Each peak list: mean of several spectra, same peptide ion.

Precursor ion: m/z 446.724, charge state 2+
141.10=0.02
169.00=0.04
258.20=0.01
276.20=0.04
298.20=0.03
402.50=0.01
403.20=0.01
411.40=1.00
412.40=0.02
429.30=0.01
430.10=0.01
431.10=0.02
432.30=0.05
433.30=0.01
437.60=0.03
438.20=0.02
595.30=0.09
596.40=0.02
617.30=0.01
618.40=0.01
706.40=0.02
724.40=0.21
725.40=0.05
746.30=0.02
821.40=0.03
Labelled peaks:
a2: 141.10
b2: 169.00
y2: 276.20
y7^2: 411.40
y4: 432.30
y4 M+1: 433.30
precursor-H2O^2: 437.60
y5: 595.30
y5 M+1: 596.40
b6: 617.30
y6-H2O: 706.40
y6: 724.40
y6 M+1: 725.40
b7: 746.30
y7: 821.40
Leading candidate: APEYGVEK (confident)
Elemental formula: C40H61N9O14
Intensity explained: 91%
Bonds covered: 6 of 7
Order not shown by the fragments: G5-V6

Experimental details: The sample analysed here came from Gallus gallus. Fragmentation was carried out by CID. Fragment m/z values are accurate only to about 0.5.